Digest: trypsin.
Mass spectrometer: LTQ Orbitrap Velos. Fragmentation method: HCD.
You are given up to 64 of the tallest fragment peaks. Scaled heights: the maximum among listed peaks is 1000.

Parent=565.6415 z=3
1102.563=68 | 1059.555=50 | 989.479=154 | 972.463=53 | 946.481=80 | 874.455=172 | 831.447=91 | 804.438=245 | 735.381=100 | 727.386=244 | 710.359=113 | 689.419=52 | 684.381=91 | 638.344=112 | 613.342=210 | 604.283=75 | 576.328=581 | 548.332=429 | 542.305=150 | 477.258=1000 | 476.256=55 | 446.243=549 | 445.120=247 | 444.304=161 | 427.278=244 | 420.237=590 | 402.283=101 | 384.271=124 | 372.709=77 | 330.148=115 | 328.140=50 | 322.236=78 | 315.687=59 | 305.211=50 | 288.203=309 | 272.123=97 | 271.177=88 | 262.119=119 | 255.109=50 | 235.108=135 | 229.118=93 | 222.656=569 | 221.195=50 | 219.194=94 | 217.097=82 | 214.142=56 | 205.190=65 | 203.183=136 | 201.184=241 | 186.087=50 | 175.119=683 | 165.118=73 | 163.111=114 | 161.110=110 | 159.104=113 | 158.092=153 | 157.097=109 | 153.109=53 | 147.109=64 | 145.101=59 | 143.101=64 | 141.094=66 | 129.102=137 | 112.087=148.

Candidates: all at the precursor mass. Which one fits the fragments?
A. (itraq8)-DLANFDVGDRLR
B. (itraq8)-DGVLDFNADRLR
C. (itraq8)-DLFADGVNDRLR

Answer: B

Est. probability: 99%
Identified fragments:
112.087	imm R-NH3
129.102	GV-CO internal
157.097	GV internal
158.092	y1-NH3
175.119	y1
186.087	NA internal
214.142	y3-NH3(2+)
222.656	y3(2+)
229.118	LD internal
262.119	FN internal
271.177	y2-NH3
288.203	y2
305.211	tag ion
315.687	y5(2+)
372.709	y6(2+)
420.237	b1
427.278	y3-NH3
444.304	y3
446.243	y7(2+)
477.258	b2
542.305	y4-NH3
548.332	a3
576.328	b3
613.342	y5-NH3
638.344	y11(2+)
689.419	b4
727.386	y6-NH3
804.438	b5
874.455	y7-NH3
989.479	y8-NH3
1102.563	y9-NH3